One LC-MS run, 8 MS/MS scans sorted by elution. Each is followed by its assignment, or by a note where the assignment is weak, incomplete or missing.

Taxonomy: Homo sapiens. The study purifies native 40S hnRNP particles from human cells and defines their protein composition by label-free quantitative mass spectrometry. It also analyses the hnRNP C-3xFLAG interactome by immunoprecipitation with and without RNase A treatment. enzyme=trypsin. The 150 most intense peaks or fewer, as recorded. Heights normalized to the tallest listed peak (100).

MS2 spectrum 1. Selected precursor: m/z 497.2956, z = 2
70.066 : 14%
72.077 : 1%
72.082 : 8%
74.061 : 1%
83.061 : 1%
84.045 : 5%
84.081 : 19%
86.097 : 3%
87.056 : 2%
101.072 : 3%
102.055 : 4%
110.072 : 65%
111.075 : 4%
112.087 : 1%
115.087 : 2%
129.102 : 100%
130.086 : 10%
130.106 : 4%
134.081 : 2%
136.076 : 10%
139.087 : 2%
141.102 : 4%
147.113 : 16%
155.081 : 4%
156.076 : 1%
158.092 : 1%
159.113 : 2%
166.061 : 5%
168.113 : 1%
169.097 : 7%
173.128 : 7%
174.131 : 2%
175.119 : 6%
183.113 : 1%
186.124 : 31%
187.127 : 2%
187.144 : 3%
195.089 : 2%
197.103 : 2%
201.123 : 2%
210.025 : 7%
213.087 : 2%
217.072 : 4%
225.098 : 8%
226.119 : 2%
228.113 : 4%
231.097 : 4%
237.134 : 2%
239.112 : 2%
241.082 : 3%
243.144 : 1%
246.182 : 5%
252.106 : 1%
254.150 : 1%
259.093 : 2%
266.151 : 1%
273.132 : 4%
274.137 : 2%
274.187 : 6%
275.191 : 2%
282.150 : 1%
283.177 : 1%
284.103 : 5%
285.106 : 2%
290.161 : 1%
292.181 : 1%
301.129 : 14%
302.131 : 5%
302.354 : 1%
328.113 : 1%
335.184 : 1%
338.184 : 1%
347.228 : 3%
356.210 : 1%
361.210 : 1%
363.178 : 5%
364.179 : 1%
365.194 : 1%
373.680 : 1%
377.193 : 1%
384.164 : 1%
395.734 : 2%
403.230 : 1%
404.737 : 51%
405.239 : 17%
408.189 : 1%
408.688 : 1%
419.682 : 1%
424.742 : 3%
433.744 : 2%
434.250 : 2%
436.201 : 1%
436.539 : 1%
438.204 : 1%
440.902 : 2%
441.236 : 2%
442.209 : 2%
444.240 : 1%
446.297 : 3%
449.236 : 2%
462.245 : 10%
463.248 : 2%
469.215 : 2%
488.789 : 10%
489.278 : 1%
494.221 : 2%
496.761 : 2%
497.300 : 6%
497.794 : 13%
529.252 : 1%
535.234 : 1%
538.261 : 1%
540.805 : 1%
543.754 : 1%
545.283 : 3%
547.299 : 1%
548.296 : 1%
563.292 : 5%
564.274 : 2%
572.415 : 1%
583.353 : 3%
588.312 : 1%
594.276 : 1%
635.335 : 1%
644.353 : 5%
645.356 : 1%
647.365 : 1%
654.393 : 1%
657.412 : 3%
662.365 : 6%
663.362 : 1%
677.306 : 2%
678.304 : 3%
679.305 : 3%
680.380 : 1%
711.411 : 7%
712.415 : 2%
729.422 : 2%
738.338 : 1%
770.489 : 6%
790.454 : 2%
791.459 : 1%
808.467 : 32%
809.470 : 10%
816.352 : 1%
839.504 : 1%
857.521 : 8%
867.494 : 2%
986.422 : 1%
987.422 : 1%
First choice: GKPGAHVTVK (confidence 99%)
Error: -0.1 ppm | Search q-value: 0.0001
Ions assigned: {"70.066": "immonium P", "72.082": "immonium V", "74.061": "immonium T", "84.081": "immonium K-NH3", "110.072": "immonium H", "111.075": "immonium H isotope", "129.102": "y1-H2O", "130.086": "y1-NH3", "130.106": "y1-H2O isotope", "147.113": "y1", "155.081": "int. PG", "168.113": "b2-H2O", "169.097": "b2-NH3", "173.128": "int. VT-CO", "174.131": "int. VT-CO isotope", "183.113": "int. VT-H2O", "186.124": "b2", "187.127": "b2 isotope", "201.123": "int. VT", "226.119": "int. PGA", "237.134": "int. HV", "246.182": "y2", "266.151": "b3-NH3", "283.177": "b3", "292.181": "y5++", "338.184": "int. HVT", "347.228": "y3", "356.210": "y7++", "363.178": "int. PGAH", "364.179": "int. PGAH isotope", "365.194": "int. GAHV", "395.734": "y8-H2O++", "404.737": "y8++", "405.239": "y8++ isotope", "446.297": "y4", "462.245": "int. PGAHV", "463.248": "int. PGAHV isotope", "563.292": "int. PGAHVT", "583.353": "y5", "647.365": "b7", "654.393": "y6", "711.411": "y7", "712.415": "y7 isotope", "790.454": "y8-H2O", "791.459": "y8-H2O isotope", "808.467": "y8", "809.470": "y8 isotope"}

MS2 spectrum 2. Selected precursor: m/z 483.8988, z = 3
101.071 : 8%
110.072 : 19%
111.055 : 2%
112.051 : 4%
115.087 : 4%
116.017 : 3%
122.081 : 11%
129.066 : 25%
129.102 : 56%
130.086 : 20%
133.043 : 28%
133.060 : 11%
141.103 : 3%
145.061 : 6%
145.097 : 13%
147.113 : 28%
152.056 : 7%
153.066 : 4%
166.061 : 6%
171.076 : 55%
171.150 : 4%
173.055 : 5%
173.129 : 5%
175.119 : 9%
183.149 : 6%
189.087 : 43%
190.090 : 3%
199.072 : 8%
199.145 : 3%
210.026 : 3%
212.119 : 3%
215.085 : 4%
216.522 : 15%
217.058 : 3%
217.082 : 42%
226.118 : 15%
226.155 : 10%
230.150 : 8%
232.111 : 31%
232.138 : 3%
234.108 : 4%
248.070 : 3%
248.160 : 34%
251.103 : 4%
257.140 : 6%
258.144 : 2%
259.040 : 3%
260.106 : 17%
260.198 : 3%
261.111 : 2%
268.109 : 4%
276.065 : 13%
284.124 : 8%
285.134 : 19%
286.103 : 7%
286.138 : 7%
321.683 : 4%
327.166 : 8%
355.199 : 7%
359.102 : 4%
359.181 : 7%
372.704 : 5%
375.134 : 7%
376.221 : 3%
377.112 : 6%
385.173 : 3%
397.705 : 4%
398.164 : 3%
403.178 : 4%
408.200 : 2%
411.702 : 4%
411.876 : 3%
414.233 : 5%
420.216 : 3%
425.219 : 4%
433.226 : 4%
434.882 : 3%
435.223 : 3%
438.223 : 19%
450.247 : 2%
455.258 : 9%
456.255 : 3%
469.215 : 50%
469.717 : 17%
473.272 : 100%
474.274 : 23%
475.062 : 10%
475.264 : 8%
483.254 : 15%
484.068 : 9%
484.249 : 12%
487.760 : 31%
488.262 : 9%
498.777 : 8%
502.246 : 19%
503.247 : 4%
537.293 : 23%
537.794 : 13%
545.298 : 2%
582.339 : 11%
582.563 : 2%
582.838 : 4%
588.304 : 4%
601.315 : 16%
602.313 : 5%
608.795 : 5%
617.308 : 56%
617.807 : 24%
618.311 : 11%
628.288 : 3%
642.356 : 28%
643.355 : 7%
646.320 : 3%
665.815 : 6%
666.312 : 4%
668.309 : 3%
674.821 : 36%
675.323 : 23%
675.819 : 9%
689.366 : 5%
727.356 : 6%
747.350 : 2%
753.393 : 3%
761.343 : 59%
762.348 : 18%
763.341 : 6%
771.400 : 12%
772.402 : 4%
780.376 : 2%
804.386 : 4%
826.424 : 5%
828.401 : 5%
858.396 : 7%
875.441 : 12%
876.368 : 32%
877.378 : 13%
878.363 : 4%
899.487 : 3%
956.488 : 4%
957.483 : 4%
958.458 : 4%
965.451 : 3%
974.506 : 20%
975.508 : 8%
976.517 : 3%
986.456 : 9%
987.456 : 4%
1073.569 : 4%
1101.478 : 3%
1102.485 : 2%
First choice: TDC[Carbamidomethyl]VVMRDPQTK (confidence 99%)
Error: -0.4 ppm | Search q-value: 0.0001
Ions assigned: {"101.071": "immonium Q", "129.102": "y1-H2O", "130.086": "y1-NH3", "133.043": "immonium C(cam)", "147.113": "y1", "189.087": "a2", "190.090": "a2 isotope", "199.072": "b2-H2O", "217.082": "b2", "230.150": "y2-H2O", "248.160": "y2", "327.166": "int. PQT", "359.102": "b3-H2O", "372.704": "y6++", "375.134": "int. DC[Carbamidomethyl]V", "376.221": "y3", "377.112": "b3", "403.178": "int. MRD", "411.876": "y10+++", "438.223": "y7++", "455.258": "y4-H2O", "473.272": "y4", "474.274": "y4 isotope", "487.760": "y8++", "488.262": "y8++ isotope", "502.246": "int. VMRD", "503.247": "int. VMRD isotope", "537.293": "y9++", "537.794": "y9++ isotope", "588.304": "y5", "608.795": "y10-NH3++", "617.308": "y10++", "617.807": "y10++ isotope", "618.311": "y10++ 2nd isotope", "665.815": "y11-H2O++", "666.312": "y11-H2O++ isotope", "674.821": "y11++", "675.323": "y11++ isotope", "675.819": "y11++ 2nd isotope", "875.441": "y7", "957.483": "y8-NH3", "974.506": "y8", "975.508": "y8 isotope", "976.517": "y8 2nd isotope", "1073.569": "y9"}

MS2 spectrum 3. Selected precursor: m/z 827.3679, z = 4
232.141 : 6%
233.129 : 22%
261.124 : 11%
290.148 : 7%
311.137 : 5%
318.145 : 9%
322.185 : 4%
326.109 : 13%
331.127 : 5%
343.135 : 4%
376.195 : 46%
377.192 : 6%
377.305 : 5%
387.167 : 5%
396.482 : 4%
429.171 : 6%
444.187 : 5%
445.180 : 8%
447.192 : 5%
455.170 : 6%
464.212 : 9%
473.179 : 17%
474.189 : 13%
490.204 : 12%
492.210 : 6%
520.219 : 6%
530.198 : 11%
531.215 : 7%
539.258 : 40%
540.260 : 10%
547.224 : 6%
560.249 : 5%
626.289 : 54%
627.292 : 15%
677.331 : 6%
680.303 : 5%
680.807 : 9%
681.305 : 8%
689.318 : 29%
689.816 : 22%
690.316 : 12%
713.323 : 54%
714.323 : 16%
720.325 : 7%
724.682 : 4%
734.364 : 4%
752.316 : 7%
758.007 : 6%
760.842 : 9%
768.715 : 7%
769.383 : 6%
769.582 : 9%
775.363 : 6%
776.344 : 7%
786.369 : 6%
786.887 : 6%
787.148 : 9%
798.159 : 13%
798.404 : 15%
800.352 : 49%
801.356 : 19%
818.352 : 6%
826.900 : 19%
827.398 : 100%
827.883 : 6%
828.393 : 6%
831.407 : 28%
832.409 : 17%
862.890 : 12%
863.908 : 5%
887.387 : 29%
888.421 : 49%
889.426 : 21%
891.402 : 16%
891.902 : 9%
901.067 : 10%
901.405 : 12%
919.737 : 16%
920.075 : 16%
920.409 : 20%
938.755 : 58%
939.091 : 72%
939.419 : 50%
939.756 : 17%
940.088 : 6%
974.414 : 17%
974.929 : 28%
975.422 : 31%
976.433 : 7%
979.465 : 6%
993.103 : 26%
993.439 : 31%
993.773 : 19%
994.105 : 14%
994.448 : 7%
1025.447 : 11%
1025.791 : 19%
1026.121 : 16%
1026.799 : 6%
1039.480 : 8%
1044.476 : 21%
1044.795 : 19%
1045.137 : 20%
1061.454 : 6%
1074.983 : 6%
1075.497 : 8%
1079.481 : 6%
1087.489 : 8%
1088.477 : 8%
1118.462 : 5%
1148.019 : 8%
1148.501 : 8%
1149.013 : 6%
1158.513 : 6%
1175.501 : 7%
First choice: unassigned

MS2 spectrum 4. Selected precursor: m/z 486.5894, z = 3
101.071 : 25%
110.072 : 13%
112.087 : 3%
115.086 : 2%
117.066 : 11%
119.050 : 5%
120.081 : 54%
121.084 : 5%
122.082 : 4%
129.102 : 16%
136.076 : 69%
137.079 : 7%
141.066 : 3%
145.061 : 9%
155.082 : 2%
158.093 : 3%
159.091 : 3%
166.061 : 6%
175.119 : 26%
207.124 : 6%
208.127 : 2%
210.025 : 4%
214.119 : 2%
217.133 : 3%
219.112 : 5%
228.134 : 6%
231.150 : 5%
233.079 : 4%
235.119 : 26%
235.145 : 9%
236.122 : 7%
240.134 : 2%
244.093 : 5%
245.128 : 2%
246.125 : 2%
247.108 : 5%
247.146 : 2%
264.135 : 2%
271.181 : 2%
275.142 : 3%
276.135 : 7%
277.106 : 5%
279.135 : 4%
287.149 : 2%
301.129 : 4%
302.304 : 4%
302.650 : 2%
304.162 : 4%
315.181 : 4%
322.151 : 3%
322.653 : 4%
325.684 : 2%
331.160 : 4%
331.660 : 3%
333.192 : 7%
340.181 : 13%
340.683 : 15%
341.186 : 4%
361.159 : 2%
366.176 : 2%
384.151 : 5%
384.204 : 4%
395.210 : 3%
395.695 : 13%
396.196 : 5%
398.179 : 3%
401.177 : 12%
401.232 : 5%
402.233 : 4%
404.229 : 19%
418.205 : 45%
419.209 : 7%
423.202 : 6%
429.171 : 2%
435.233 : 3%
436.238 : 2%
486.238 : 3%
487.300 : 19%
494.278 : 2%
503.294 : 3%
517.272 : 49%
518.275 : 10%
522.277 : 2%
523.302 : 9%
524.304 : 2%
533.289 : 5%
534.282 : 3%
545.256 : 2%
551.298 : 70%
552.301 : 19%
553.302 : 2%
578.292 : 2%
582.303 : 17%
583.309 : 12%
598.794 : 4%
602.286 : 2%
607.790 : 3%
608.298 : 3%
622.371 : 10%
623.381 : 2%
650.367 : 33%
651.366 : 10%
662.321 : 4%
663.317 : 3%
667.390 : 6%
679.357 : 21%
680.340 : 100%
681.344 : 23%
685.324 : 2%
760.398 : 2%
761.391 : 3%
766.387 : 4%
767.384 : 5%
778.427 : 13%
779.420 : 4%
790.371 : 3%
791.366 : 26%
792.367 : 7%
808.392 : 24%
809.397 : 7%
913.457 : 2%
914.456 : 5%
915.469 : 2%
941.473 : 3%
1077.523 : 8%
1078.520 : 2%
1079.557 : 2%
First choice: KGFAFVQYVNER (confidence 99%)
Error: +0.0 ppm | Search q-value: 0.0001
Ions assigned: {"101.071": "immonium Q", "112.087": "immonium R-NH3", "120.081": "immonium F", "121.084": "immonium F isotope", "136.076": "immonium Y", "137.079": "immonium Y isotope", "158.093": "y1-NH3", "175.119": "y1", "214.119": "int. VN", "219.112": "int. FA", "228.134": "int. VQ", "244.093": "int. NE", "247.146": "int. FV", "276.135": "int. GFA", "304.162": "y2", "315.181": "b3-H2O", "325.684": "b6++", "333.192": "b3", "395.695": "y6-H2O++", "396.196": "y6-H2O++ isotope", "401.177": "y3-NH3", "404.229": "b4", "418.205": "y3", "419.209": "y3 isotope", "423.202": "int. GFAF", "517.272": "y4", "518.275": "y4 isotope", "523.302": "a5", "524.304": "a5 isotope", "533.289": "b5-H2O", "551.298": "b5", "552.301": "b5 isotope", "553.302": "b5 2nd isotope", "622.371": "a6", "650.367": "b6", "651.366": "b6 isotope", "662.321": "y5-H2O", "680.340": "y5", "681.344": "y5 isotope", "761.391": "b7-NH3", "778.427": "b7", "791.366": "y6-NH3", "792.367": "y6-NH3 isotope", "808.392": "y6", "809.397": "y6 isotope"}

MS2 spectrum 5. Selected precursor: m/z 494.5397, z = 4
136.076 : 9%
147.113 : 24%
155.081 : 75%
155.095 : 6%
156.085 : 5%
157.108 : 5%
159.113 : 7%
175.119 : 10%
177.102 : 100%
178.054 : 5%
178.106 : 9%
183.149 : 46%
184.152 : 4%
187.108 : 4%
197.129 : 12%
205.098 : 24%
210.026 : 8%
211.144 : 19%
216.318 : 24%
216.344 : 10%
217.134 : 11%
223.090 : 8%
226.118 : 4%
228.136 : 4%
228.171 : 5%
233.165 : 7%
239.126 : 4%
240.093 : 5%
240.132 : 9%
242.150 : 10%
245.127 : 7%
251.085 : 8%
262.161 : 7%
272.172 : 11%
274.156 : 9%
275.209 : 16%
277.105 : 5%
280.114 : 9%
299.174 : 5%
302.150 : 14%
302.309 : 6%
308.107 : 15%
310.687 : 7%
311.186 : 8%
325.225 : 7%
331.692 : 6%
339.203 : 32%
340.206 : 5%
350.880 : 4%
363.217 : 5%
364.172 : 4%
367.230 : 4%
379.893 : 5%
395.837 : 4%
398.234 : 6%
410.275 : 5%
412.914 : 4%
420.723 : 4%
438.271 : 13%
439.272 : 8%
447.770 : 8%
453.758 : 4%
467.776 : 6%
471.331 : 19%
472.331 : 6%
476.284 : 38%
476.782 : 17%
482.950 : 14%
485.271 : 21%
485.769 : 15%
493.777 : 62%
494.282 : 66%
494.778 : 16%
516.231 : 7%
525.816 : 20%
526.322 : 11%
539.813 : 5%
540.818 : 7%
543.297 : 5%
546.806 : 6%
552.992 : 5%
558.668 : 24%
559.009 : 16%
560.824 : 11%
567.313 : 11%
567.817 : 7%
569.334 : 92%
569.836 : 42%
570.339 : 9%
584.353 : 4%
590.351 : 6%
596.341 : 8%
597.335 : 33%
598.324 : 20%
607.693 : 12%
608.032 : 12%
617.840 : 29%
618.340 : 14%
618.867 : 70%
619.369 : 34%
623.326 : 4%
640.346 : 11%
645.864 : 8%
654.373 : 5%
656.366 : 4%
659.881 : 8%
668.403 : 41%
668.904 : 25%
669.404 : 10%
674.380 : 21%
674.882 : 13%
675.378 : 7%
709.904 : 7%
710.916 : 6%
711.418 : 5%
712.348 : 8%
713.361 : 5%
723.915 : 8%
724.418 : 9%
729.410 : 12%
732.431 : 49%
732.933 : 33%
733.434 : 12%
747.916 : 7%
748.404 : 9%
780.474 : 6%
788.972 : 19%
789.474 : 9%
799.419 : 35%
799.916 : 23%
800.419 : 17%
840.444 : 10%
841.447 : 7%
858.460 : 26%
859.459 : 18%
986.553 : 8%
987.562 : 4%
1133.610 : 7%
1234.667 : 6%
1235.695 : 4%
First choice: GPFPLQVVSVGGPAR[Dimethyl]GRPR (confidence 45%) / GPFPLQVVSVGGPARGR[Dimethyl]PR (confidence 45%)
Same sequence; the site is what is uncertain.
Ions assigned for the first candidate: {"155.081": "b2", "156.085": "b2 isotope", "157.108": "y1-H2O", "175.119": "y1", "226.118": "int. GPA", "272.172": "y2", "274.156": "a3", "302.150": "b3", "339.203": "int. PLQ", "340.206": "int. PLQ isotope", "350.880": "y10+++", "379.893": "y11+++", "412.914": "y12+++", "438.271": "int. PLQV", "439.272": "int. PLQV isotope", "447.770": "y8++", "476.284": "y9++", "476.782": "y9++ isotope", "525.816": "y10++", "526.322": "y10++ isotope", "558.668": "y16+++", "560.824": "y11-NH3++", "569.334": "y11++", "569.836": "y11++ isotope", "570.339": "y11++ 2nd isotope", "607.693": "y17+++", "608.032": "y17+++ isotope", "618.867": "y12++", "619.369": "y12++ isotope", "623.326": "b6-NH3", "640.346": "b6", "659.881": "y13-NH3++", "668.403": "y13++", "668.904": "y13++ isotope", "669.404": "y13++ 2nd isotope", "723.915": "y14-NH3++", "724.418": "y14-NH3++ isotope", "732.431": "y14++", "732.933": "y14++ isotope", "733.434": "y14++ 2nd isotope", "788.972": "y15++", "789.474": "y15++ isotope"}

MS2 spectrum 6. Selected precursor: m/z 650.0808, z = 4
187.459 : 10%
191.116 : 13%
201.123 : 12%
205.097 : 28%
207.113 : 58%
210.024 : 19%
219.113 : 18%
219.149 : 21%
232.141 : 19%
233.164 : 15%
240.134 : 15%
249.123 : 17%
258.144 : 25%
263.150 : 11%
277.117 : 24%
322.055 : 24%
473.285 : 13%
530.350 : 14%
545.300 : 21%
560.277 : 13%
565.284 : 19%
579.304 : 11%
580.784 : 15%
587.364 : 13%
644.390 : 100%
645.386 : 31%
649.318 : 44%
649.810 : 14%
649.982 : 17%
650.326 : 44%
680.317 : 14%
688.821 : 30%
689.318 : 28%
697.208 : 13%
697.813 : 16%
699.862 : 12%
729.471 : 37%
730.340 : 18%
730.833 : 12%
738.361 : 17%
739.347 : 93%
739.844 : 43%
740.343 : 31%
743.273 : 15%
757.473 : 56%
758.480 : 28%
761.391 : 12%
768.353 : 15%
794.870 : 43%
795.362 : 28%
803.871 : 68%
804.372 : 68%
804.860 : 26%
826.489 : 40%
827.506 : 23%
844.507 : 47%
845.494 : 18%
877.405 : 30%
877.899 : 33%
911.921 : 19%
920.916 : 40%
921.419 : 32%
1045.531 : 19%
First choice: K[Formyl]LFIGGLSFETTDDSLREHFEK (confidence 25%) / [Formyl]-KLFIGGLSFETTDDSLREHFEK (confidence 10%)
Same sequence; the site is what is uncertain.
Ions assigned for the first candidate: {"201.123": "int. LS", "249.123": "int. FE-CO", "258.144": "y2-H2O", "277.117": "int. FE", "560.277": "y4", "580.784": "y9++", "587.364": "b5", "680.317": "y11-NH3++", "688.821": "y11++", "689.318": "y11++ isotope", "730.340": "y12-H2O++", "739.347": "y12++", "739.844": "y12++ isotope", "740.343": "y12++ 2nd isotope", "757.473": "b7", "758.480": "b7 isotope", "768.353": "b14-NH3++", "794.870": "y13-H2O++", "795.362": "y13-NH3++", "803.871": "y13++", "804.372": "y13++ isotope", "826.489": "b8-H2O", "844.507": "b8", "877.405": "y14++", "877.899": "y14++ isotope", "911.921": "y15-H2O++", "920.916": "y15++", "921.419": "y15++ isotope", "1045.531": "y8"}

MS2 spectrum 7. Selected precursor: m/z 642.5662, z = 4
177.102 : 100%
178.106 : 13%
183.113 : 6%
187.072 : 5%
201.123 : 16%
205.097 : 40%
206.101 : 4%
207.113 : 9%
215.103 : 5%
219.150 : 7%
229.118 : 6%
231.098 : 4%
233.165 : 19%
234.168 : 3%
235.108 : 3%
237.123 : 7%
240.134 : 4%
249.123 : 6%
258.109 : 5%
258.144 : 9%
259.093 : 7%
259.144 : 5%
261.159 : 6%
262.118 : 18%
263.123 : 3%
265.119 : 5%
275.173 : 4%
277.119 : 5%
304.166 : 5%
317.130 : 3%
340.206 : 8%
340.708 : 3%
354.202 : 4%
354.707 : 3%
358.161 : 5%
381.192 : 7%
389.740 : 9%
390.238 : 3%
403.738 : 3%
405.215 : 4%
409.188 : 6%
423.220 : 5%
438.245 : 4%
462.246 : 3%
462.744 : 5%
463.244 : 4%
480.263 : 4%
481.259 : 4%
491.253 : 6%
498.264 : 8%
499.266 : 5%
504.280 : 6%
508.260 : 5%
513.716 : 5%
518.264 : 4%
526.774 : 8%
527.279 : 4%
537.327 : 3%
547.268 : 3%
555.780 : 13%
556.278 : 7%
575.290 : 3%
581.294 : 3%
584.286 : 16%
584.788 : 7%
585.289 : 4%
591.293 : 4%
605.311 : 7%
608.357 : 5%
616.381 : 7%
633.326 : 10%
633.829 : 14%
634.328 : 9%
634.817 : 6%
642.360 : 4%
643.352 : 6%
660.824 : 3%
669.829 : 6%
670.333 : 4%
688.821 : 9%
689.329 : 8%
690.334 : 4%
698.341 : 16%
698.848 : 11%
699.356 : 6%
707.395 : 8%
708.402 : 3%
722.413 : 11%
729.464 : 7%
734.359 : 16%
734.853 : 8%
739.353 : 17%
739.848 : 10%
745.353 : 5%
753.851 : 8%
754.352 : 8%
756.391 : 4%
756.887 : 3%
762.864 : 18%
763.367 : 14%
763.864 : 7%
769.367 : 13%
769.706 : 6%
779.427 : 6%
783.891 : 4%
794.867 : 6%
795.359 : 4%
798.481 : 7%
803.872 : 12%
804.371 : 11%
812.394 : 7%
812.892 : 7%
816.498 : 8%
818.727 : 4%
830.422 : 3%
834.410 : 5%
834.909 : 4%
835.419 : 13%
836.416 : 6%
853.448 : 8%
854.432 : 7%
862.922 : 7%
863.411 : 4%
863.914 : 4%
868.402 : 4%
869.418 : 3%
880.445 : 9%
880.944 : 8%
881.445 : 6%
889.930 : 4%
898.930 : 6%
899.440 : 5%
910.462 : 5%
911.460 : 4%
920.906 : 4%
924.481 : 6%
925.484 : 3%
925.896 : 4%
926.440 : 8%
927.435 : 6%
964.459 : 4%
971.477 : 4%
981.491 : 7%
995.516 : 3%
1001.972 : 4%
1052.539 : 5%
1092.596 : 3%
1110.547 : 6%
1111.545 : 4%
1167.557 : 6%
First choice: GFGFVTYATVEEVDAAMNARPH[Carbamidomethyl]K (confidence 25%) / GFGFVTYATVEE[Carbamidomethyl]VDAAMNARPHK (confidence 15%) / GFGFVTYATVEEVDAAM[Carbamidomethyl]NARPHK (confidence 15%) / GFGFVTYATVEEVD[Carbamidomethyl]AAMNARPHK (confidence 10%)
Same sequence; the site is what is uncertain.
Ions assigned for the first candidate: {"177.102": "a2", "178.106": "a2 isotope", "183.113": "int. VT-H2O", "187.072": "int. DA", "201.123": "int. VT", "205.097": "b2", "206.101": "b2 isotope", "207.113": "int. YA-CO", "215.103": "int. VD", "229.118": "int. VE", "231.098": "int. EE-CO", "235.108": "int. YA", "237.123": "int. TY-CO", "258.109": "int. DAA", "259.093": "int. EE", "262.118": "b3", "263.123": "b3 isotope", "265.119": "int. TY", "304.166": "y7+++", "358.161": "int. VEE", "381.192": "a4", "405.215": "int. GFVT", "409.188": "b4", "438.245": "y3", "480.263": "a5", "491.253": "y8++", "508.260": "b5", "518.264": "y9-NH3++", "526.774": "y9++", "527.279": "y9++ isotope", "575.290": "y10-H2O++", "584.286": "y10++", "584.788": "y10++ isotope", "585.289": "y10++ 2nd isotope", "591.293": "b6-H2O", "633.829": "y11++", "634.328": "y11++ isotope", "698.341": "y12++", "698.848": "y12++ isotope", "699.356": "y12++ 2nd isotope", "753.851": "y13-H2O++", "754.352": "y13-H2O++ isotope", "762.864": "y13++", "763.367": "y13++ isotope", "763.864": "y13++ 2nd isotope", "769.367": "y20+++", "769.706": "y20+++ isotope", "779.427": "y6", "803.872": "y14-NH3++", "804.371": "y14-NH3++ isotope", "812.394": "y14++", "812.892": "y14++ isotope", "862.922": "y15++", "889.930": "y16-NH3++", "910.462": "y7", "911.460": "y7 isotope", "926.440": "b9-H2O", "964.459": "y8-NH3", "981.491": "y8", "1052.539": "y9", "1167.557": "y10"}

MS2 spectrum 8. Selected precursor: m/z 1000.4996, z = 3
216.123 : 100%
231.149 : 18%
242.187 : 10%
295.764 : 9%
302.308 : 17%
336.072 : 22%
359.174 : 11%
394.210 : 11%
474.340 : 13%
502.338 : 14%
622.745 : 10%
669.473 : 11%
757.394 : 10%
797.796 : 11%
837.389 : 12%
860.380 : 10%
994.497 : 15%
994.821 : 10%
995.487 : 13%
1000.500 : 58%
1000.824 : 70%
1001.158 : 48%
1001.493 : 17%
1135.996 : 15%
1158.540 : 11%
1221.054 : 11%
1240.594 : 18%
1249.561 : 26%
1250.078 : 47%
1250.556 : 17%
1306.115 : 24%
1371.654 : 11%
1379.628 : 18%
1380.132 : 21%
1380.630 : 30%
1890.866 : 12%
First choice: KLFIGGLSFETTEESLRNYYEQW[Trp->Kynurenin]GK (confidence 35%)
Ions assigned: {"242.187": "b2", "394.210": "y3", "474.340": "a4", "502.338": "b4", "994.497": "precursor-H2O+++", "1135.996": "y18++", "1221.054": "y20++", "1240.594": "y21-H2O++", "1249.561": "y21++", "1306.115": "y22++", "1379.628": "y23++", "1380.132": "y23++ isotope", "1380.630": "y23++ 2nd isotope", "1890.866": "y15-NH3"}